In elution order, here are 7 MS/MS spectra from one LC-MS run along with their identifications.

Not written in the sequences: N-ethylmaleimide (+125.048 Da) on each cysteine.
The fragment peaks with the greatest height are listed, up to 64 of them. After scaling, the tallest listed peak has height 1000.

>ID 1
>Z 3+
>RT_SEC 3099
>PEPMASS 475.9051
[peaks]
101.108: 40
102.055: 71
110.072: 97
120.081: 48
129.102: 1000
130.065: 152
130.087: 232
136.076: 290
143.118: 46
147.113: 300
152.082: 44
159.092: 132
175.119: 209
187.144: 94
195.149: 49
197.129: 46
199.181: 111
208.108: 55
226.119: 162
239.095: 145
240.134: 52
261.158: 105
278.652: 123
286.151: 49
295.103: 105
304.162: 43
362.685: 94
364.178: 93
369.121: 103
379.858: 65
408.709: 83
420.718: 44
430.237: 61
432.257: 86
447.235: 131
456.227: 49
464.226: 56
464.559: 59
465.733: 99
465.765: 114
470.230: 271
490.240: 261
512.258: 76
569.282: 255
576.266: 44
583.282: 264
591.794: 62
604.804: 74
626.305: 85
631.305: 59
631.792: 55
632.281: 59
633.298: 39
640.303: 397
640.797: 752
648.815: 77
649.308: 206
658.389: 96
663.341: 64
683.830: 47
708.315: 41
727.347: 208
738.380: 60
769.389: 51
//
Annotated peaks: 147.11 [y1 +K] | 261.16 [y2 +N] | 447.24 [y3 +W] | 286.15 [b2 +RE] | 278.65 [b4++ +NR] | 408.71 [b6++ +PY] | 490.24 [b7++ +Y] | 583.28 [b8++ +W] | 640.30 [b9++ +N] | 129.10 [y1-H2O] | 130.09 [y1-NH3] | 626.31 [y9-H2O++] | 631.79 [b9-NH3++] | 470.23 [precursor-NH3+++] | 101.11 [K immonium] | 102.06 [E immonium] | 136.08 [Y immonium] | 159.09 [W immonium]
Sequence: RENRPYYWNK, probability 99%
Formula: C65H92N20O17; Intensity explained: 46%; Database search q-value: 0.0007; From protein: SD08128p (Pcif1, Q960B9); Precursor neutral mass: 1424.693 Da

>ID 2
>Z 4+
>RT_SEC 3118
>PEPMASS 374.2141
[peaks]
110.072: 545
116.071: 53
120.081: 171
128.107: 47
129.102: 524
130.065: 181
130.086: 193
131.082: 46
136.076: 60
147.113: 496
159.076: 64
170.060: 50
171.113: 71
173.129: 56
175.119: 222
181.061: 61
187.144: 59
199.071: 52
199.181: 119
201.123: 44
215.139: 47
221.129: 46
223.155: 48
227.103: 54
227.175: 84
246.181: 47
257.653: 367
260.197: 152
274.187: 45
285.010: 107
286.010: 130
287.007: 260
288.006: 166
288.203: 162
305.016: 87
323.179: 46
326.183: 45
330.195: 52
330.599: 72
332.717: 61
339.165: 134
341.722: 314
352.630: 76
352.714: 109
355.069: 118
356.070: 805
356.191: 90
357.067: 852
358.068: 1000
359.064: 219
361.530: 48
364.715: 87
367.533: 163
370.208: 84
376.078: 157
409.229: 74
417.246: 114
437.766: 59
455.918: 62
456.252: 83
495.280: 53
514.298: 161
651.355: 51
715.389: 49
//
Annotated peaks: 175.12 [y1 +R] | 288.20 [y2 +I] | 417.25 [y3 +E] | 514.30 [y4 +P] | 257.65 [y4++] | 651.36 [y5 +H] | 326.18 [y5++] | 455.92 [y11+++] | 110.07 [H immonium] | 456.25 [y11+++ 13C]
Sequence: KHDHIVLHPEIR, probability 99%
Formula: C67H108N22O17; Intensity explained: 18%; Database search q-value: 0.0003; Precursor neutral mass: 1492.827 Da

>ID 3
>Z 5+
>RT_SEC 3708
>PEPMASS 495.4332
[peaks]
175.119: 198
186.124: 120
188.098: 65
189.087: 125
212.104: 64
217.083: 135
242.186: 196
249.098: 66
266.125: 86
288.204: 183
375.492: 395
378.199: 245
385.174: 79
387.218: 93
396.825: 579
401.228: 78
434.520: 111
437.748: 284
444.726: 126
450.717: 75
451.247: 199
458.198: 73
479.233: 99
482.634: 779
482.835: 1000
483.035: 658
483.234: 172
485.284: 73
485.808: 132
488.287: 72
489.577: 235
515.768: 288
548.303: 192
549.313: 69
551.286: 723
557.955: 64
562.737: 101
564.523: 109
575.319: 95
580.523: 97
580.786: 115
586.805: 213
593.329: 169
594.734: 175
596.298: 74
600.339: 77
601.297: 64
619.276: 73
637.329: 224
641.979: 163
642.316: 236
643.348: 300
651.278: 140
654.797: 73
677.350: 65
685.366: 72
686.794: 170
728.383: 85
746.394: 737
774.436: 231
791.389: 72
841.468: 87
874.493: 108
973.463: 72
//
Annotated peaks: 175.12 [y1 +R] | 288.20 [y2 +L] | 387.22 [y6++] | 451.25 [y7++ +Q] | 515.77 [y8++ +E] | 551.29 [y9++ +A] | 586.81 [y10++ +A] | 643.35 [y11++ +L] | 557.96 [y14+++ +RDD] | 596.30 [y15+++ +D] | 641.98 [y16+++ +H] | 266.13 [b2 +HQ] | 594.73 [b9++] | 396.83 [b9+++] | 651.28 [b10++ +L] | 434.52 [b10+++] | 686.79 [b11++ +A] | 458.20 [b11+++] | 685.37 [y5-NH3] | 249.10 [b2-NH3] | 385.17 [b3-H2O] | 482.63 [precursor-CH4SO^5] | 482.84 [precursor-CH4SO^5 13C] | 483.04 [precursor-CH4SO^5 13C2] | 483.23 [precursor-CH4SO^5 13C3] | 642.32 [y16+++ 13C]
Sequence: HQHM[+15.9949]HDRDDLAAEQAERELR, probability 99%
Formula: C99H157N37O36S; Intensity explained: 56%; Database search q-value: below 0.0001; From protein: FACT complex subunit spt16 (dre4, Q8IRG6); Precursor neutral mass: 2472.130 Da

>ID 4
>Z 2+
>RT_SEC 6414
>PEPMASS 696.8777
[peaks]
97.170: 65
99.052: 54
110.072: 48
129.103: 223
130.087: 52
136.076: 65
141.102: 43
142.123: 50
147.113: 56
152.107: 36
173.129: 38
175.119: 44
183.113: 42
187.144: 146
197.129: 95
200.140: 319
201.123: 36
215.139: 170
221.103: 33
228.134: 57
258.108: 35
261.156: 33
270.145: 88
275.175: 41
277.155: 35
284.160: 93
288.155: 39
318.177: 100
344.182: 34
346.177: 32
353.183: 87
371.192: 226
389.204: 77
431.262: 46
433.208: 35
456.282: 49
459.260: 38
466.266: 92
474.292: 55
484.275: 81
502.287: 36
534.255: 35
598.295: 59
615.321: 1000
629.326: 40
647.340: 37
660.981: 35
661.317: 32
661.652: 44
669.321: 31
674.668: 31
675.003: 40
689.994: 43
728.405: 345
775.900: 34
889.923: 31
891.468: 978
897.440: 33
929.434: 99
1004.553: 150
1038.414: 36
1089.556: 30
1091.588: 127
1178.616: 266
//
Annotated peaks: 175.12 [y1 +R] | 615.32 [y5] | 728.41 [y6 +L] | 891.47 [y7 +Y] | 1004.55 [y8 +I] | 1091.59 [y9 +S] | 1178.62 [y10 +S] | 215.14 [b2 +LT] | 389.20 [b4 +SS] | 502.29 [b5 +I] | 598.30 [y5-NH3] | 197.13 [b2-H2O] | 284.16 [b3-H2O] | 371.19 [b4-H2O] | 484.28 [b5-H2O] | 647.34 [b6-H2O] | 187.14 [a2] | 474.29 [a5] | 173.13 [int. SI-CO] | 183.11 [int. SI-H2O] | 201.12 [int. SI] | 270.15 [int. SSI-H2O] | 277.16 [int. IY] | 288.16 [int. SSI] | 136.08 [Y immonium]
Sequence: LTSSIYLPQQSR, probability 99%
Formula: C61H101N17O20; Intensity explained: 66%; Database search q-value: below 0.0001; From protein: Rabconnectin-3B, isoform A (Rbcn-3B, Q9W543); Precursor neutral mass: 1391.741 Da

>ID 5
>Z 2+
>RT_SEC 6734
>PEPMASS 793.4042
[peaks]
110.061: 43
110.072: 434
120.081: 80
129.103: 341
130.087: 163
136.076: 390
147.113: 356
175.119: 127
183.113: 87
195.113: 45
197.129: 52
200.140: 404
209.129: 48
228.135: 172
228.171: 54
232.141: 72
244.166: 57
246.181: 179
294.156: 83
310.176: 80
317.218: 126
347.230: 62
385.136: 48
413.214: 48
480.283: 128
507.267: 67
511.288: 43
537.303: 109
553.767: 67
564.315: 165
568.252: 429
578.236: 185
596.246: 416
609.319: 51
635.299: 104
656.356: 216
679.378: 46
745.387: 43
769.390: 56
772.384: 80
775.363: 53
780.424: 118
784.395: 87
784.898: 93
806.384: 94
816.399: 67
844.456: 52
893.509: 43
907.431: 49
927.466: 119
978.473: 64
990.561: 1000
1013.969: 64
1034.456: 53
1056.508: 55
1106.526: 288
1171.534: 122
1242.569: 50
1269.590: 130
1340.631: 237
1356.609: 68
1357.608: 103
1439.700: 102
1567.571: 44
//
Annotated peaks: 147.11 [y1 +K] | 246.18 [y2 +V] | 317.22 [y3 +A] | 480.28 [y4 +Y] | 679.38 [y6 +AQ] | 780.42 [y7 +T] | 893.51 [y8 +L] | 990.56 [y9 +P] | 564.32 [y10++ +H] | 656.36 [y12++ +PS] | 596.25 [b5] | 806.38 [b7 +PL] | 907.43 [b8 +T] | 978.47 [b9 +A] | 1106.53 [b10 +Q] | 553.77 [b10++] | 1269.59 [b11 +Y] | 635.30 [b11++] | 1340.63 [b12 +A] | 1439.70 [b13 +V] | 129.10 [y1-H2O] | 130.09 [y1-NH3] | 228.17 [y2-H2O] | 578.24 [b5-H2O] | 568.25 [a5] | 784.40 [precursor-H2O++] | 784.90 [precursor-NH3++] | 511.29 [int. PLTAQ] | 110.07 [H immonium] | 136.08 [Y immonium]
Sequence: [-17.0265]-QYPSHPLTAQYAVK, probability 99%
Formula: C74H108N18O21; Intensity explained: 69%; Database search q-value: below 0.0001; From protein: Phosphatidylinositol 4-kinase alpha (Pi4KIIIalpha, Q9U1K8); Precursor neutral mass: 1584.794 Da

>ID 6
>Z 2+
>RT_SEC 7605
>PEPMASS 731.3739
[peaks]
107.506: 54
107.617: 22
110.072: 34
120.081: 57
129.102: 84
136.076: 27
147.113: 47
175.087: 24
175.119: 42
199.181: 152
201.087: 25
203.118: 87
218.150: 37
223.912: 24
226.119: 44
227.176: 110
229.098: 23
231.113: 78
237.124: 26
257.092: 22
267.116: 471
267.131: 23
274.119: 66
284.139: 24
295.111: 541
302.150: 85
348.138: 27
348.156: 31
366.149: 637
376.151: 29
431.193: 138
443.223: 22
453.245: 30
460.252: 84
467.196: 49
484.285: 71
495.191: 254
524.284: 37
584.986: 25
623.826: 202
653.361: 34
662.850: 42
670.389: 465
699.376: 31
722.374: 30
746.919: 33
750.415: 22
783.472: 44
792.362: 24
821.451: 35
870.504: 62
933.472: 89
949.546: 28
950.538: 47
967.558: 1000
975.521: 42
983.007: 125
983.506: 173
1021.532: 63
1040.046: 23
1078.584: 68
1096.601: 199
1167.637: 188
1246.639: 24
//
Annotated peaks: 147.11 [y1 +K] | 218.15 [y2 +A] | 460.25 [y4 +NQ] | 670.39 [y6 +PI] | 783.47 [y7 +L] | 870.50 [y8 +S] | 967.56 [y9 +P] | 484.29 [y9++] | 1096.60 [y10 +E] | 1167.64 [y11 +A] | 295.11 [b2 +M[+15.9949]F] | 366.15 [b3 +A] | 495.19 [b4 +E] | 792.36 [b7 +PSL] | 129.10 [y1-H2O] | 443.22 [y4-NH3] | 653.36 [y6-NH3] | 949.55 [y9-H2O] | 950.54 [y9-NH3] | 1078.58 [y10-H2O] | 231.11 [b2-CH4SO] | 302.15 [b3-CH4SO] | 348.14 [b3-H2O] | 431.19 [b4-CH4SO] | 267.12 [a2] | 467.20 [a4] | 699.38 [precursor-CH4SO++] | 722.37 [precursor-H2O++] | 201.09 [int. AE] | 348.16 [int. FAE] | 453.25 [int. PINQ] | 524.28 [int. PINQA] | 120.08 [F immonium]
Sequence: M[+15.9949]FAEPSLPINQAK, probability 99%
Formula: C65H104N16O20S; Intensity explained: 74%; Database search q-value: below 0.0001; Precursor neutral mass: 1460.733 Da

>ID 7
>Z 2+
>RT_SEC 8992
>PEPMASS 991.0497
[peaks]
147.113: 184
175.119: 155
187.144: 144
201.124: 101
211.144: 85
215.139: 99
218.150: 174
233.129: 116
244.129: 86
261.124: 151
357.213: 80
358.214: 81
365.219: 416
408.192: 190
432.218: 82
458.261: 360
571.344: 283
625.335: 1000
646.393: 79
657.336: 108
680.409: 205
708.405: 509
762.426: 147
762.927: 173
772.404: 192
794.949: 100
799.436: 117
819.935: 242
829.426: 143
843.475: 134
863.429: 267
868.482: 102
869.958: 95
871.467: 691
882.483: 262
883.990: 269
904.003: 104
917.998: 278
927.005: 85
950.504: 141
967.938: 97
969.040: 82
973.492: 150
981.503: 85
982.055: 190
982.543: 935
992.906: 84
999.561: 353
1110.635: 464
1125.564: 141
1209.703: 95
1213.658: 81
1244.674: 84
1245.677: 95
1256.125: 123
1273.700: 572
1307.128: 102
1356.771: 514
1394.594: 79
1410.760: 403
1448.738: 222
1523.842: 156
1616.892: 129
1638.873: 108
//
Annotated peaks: 147.11 [y1 +K] | 218.15 [y2 +A] | 365.22 [y3 +F] | 625.34 [y5 +PY] | 772.40 [y6 +F] | 982.54 [y8 +PL] | 1110.64 [y9 +K] | 1273.70 [y10 +Y] | 1410.76 [y11 +H] | 1523.84 [y12 +L] | 762.43 [y12++] | 1638.87 [y13 +D] | 819.94 [y13++] | 883.99 [y14++ +K] | 215.14 [b2 +TL] | 458.26 [b4 +KD] | 571.34 [b5 +L] | 708.41 [b6 +H] | 871.47 [b7 +Y] | 999.56 [b8 +K] | 1209.70 [b10 +PL] | 1356.77 [b11 +F] | 1616.89 [b13 +PY] | 882.48 [b14++ +F] | 918.00 [b15++ +A] | 201.12 [y2-NH3] | 187.14 [a2] | 680.41 [a6] | 843.48 [a7] | 982.06 [precursor-H2O++] | 211.14 [int. PL] | 233.13 [int. PY-CO] | 244.13 [int. KD] | 261.12 [int. PY] | 357.21 [int. LKD] | 358.21 [int. PLF] | 408.19 [int. FPY] | 762.93 [y12++ 13C]
Sequence: TLKDLHYKPLFPYFAK, probability 99%
Formula: C99H145N21O22; Intensity explained: 78%; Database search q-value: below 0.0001; From protein: Isoleucine--tRNA ligase, cytoplasmic (IleRS, Q8MSW0); Precursor neutral mass: 1980.085 Da

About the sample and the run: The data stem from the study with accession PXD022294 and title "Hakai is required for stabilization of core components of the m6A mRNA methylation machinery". This one is from Drosophila melanogaster. Cleaved with trypsin. Note that the data were acquired on Q Exactive Plus with HCD fragmentation.